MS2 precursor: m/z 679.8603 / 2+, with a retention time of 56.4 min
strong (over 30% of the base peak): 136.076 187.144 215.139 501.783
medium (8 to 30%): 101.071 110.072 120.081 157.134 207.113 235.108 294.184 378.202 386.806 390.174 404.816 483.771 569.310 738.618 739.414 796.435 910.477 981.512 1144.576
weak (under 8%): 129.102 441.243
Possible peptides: {"TLYANGGIGAFFK": "99%"}
PTMs: none
Chemical formula: C65H95N15O17
Precursor mass error: +2.2 ppm
Matched intensity: 79%
Bond coverage: 7 of 12
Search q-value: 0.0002
Protein match: Mitochondrial glycine transporter YMC1 (YMC1, P32331)
Organism: Saccharomyces cerevisiae
Observed mass: 1357.706 Da
Residues whose order the peaks leave open: T1-L2, G7-I8, G9-F11, F12-K13
Interpreted peaks: 294.184 = y2, 569.310 = y5, 739.414 = y7, 796.435 = y8, 910.477 = y9, 981.512 = y10, 1144.576 = y11, 215.139 = b2, 378.202 = b3, 129.102 = y1-18, 187.144 = a2, 207.113 = internal-YA-28, 235.108 = internal-YA, 120.081 = immonium F, 136.076 = immonium Y

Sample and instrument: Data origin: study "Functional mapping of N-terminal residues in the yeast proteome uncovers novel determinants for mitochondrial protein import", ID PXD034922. Source organism: Saccharomyces cerevisiae. The study tests whether N-terminal acetyltransferases NatA, NatB and NatC bind translating ribosomes that make specific sets of proteins, especially mitochondrial precursors for NatC. Protein A-tagged catalytic subunits (Ard1p, Nat3p, Mak3p) were immunoprecipitated by selective translating ribosome affinity purification, with an untagged strain as control. Co-purified proteins were identified by label-free LC-MS/MS in two independent experiments. IgG affinity purification of protein A-tagged NAT subunits with ribosomes; overnight trypsin digestion; nanoLC C18 50 cm column, 98 min gradient; Q Exactive Plus, positive mode, Top20 data-dependent HCD. Experimental condition: strain: BY4741; material: cells; genotype: ARD1-protein A tagged; treatment: bait Ard1p (NatA); extract: IgG affinity purification of translating ribosomes (sel-TRAP). Protein digestion was performed with trypsin. The spectra were recorded with HCD fragmentation.